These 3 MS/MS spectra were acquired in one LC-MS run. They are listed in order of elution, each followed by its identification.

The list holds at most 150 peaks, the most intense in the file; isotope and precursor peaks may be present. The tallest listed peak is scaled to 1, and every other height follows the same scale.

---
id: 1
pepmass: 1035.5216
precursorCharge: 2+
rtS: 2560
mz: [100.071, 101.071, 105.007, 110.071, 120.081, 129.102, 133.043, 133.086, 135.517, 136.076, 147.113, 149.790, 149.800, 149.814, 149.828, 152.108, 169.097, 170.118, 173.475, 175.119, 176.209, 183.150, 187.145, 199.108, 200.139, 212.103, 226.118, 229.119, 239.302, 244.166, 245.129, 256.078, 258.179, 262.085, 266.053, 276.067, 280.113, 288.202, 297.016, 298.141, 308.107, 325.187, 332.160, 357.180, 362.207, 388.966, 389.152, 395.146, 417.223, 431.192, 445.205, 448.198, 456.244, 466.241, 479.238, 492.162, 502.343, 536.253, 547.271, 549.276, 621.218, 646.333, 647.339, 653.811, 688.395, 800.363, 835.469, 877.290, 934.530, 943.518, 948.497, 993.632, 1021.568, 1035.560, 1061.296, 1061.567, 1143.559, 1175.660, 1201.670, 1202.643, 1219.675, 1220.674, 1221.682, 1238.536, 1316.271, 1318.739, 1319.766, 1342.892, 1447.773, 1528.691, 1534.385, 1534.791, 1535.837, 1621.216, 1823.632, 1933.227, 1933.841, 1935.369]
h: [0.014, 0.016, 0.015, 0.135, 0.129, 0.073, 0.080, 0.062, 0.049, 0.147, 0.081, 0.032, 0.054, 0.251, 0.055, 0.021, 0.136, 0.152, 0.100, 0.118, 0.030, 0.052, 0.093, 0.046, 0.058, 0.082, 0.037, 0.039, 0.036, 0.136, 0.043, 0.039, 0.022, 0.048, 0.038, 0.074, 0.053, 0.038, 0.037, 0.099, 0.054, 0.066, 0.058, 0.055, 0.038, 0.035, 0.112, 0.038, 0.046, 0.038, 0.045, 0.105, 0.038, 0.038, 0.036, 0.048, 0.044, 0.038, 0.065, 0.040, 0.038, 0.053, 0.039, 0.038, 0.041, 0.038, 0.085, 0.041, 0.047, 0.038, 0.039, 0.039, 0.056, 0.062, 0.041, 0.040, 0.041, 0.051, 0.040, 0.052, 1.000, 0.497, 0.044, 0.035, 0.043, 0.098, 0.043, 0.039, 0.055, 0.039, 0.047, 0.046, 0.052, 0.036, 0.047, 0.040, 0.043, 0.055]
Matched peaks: 120.081: F immonium, 133.043: C(cam) immonium, 175.119: y1, 229.119: b2, 288.202: y2, 389.152: b3, 502.343: y3, 688.395: y5, 835.469: y6, 934.530: y7, 1021.568: y8, 1201.670: y10-18, 1202.643: y10-17, 1219.675: y10, 1220.674: y10+i, 1221.682: y10+2i, 1318.739: y11, 1447.773: y12, 1534.791: y13
Possible peptides:
1. IDC(+57.02)FSEVPTSVFGEK(+86.04)LR	strong

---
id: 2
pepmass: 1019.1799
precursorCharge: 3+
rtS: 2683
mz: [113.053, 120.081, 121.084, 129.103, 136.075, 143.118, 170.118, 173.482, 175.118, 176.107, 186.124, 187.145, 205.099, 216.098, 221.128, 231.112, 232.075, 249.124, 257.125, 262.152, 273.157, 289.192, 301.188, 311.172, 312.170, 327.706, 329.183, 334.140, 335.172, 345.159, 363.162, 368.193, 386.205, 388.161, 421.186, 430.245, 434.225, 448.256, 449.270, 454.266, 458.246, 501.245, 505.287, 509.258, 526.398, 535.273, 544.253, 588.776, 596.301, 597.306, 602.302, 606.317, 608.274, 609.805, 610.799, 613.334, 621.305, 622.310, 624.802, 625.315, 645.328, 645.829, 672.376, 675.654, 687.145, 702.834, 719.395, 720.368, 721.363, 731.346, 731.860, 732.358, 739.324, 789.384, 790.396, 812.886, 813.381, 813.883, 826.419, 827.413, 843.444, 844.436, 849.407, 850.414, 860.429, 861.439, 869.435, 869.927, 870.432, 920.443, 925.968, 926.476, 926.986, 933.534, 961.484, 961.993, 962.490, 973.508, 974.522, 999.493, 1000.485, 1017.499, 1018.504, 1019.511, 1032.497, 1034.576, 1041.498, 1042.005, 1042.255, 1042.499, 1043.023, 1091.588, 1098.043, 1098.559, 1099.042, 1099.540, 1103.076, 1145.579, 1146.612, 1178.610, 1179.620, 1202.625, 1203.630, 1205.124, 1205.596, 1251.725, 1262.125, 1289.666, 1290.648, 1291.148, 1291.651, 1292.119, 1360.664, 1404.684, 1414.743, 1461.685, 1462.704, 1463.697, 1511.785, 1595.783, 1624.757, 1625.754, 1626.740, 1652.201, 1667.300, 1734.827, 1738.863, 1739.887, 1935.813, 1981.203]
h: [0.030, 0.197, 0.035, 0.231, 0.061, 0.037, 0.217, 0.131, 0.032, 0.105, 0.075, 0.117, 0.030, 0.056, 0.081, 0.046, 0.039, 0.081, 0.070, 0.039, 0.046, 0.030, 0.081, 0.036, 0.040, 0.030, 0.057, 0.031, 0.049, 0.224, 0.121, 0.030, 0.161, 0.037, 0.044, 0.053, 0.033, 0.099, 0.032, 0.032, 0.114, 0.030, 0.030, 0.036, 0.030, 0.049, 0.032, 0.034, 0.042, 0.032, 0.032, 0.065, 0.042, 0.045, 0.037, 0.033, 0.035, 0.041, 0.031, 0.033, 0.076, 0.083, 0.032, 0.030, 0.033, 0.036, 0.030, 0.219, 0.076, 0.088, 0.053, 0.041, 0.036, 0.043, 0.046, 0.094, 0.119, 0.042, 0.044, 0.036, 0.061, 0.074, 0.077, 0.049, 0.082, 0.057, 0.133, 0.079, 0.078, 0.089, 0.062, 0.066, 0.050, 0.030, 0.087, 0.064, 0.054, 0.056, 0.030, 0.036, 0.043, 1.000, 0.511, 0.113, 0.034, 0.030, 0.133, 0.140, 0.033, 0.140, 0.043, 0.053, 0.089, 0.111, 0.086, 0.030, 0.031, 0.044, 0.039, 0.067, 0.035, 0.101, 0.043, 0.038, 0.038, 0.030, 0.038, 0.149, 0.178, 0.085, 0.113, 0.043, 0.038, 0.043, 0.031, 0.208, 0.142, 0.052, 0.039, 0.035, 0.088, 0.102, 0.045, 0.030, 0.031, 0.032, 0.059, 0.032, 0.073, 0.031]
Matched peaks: 120.081: F immonium, 121.084: F immonium+i, 136.075: Y immonium, 175.118: y1, 186.124: GK internal, 216.098: TGG internal, 221.128: a2, 231.112: b2-18, 232.075: C(+57.02)A internal, 249.124: b2, 262.152: y2, 273.157: SGK internal, 301.188: NK(+86.04)-28 internal, 329.183: NK(+86.04) internal, 335.172: a4, 345.159: b4-18, 363.162: b4, 386.205: GNK(+86.04) internal, 458.246: b5-18, 509.258: y11^2, 602.302: NK(+86.04)LC(+57.02) internal, 606.317: y6, 645.328: y14^2, 645.829: y14^2+i, 702.834: y15^2, 720.368: y8, 731.346: y16^2, 812.886: y17^2, 813.381: y17^2+i, 813.883: y17^2+2i, 826.419: b15^2, 843.444: b8-18, 844.436: b8-17, 849.407: y9, 850.414: y9+i, 860.429: y18-18^2, 869.435: y18^2, 920.443: y10, 925.968: y19^2, 926.476: y19^2+i, 926.986: y19^2+2i, 961.484: y20^2, 961.993: y20^2+i, 962.490: y20^2+2i, 999.493: y11-18, 1000.485: y11-17, 1017.499: y11, 1018.504: y11+i, 1019.511: y11+2i, 1032.497: y21-18^2, 1041.498: y21^2, 1042.005: y21^2+i, 1042.499: y21^2+2i, 1098.043: y22^2, 1145.579: y12, 1202.625: y13, 1203.630: y13+i, 1205.124: y23^2, 1205.596: b11, 1262.125: y24^2, 1289.666: y14, 1290.648: y25^2, 1291.148: y25^2+i, 1291.651: y25^2+2i, 1404.684: y15, 1414.743: b13-17, 1461.685: y16, 1624.757: y17, 1625.754: y17+i
Possible peptides:
1. FTGGIGNK(+86.04)LC(+57.02)ALLYGDSGKPAEGGGSVTSR	strong

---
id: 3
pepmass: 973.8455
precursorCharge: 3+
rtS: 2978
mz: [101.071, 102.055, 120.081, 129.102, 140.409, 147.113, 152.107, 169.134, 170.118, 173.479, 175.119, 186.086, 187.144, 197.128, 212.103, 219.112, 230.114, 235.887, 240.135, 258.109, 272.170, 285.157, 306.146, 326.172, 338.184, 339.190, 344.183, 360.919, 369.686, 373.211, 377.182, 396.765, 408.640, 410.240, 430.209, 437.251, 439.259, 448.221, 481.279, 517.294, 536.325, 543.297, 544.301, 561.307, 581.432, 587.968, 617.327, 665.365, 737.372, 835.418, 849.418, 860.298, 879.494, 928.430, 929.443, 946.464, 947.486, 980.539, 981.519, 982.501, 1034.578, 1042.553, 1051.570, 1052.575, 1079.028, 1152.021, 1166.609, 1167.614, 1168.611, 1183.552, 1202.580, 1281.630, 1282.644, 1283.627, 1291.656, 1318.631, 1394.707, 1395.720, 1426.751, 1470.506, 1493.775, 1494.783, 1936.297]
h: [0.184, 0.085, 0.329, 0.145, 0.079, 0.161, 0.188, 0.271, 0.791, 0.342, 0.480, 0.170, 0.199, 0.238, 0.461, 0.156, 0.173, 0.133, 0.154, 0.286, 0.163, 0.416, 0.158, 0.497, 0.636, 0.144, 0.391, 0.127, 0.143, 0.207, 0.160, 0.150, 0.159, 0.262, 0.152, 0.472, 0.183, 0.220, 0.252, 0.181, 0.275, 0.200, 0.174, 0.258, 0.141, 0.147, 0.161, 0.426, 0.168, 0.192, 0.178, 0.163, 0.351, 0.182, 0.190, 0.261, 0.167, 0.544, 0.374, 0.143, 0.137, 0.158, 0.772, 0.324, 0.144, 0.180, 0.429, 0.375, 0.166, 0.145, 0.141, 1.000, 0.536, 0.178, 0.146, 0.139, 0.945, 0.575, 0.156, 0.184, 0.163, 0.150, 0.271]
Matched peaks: 101.071: Q immonium, 102.055: E immonium, 120.081: F immonium, 169.134: PV-28 internal, 175.119: y1, 186.086: NA internal, 197.128: PV internal, 212.103: b3-18, 219.112: AF internal, 230.114: b3, 258.109: QE internal, 285.157: VNA internal, 306.146: SAF internal, 326.172: K(+86.04)E-18 internal, 338.184: y2, 339.190: y2+i, 344.183: K(+86.04)E internal, 377.182: b4, 410.240: PVVN internal, 430.209: b5-18, 437.251: y3, 448.221: b5, 481.279: PVVNA internal, 517.294: y8-18^2, 536.325: y4, 543.297: b6-18, 544.301: TK(+86.04)EV internal, 561.307: b6, 665.365: y5, 879.494: y6, 929.443: b9-17, 946.464: b9, 980.539: y7, 1042.553: y18-18^2, 1051.570: y8, 1052.575: y8+i, 1166.609: y9, 1167.614: y9+i, 1168.611: y9+2i, 1281.630: y10, 1282.644: y10+i, 1291.656: b24^2, 1394.707: y11, 1395.720: y11+i, 1426.751: b14, 1493.775: y12, 1494.783: y12+i
Possible peptides:
1. ASAFALQEQPVVNAVIDDATK(+86.04)EVVYR	strong

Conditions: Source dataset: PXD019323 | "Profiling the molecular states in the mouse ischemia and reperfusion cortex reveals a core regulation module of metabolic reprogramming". The biological source of the sample is Mus musculus. The study examines how lactate accumulating during the ischemia stage of ischemic stroke affects brain injury through protein lysine lactylation. Label-free proteome and lactylproteome profiling compared mouse ischemic cortex from sham mice, mice after 6 h ischemia, and mice after 1.5 h ischemia plus 24 h reperfusion, with three replicates per group. Digestion protease: trypsin. Mass spectrometer Q Exactive Plus, fragmentation HCD.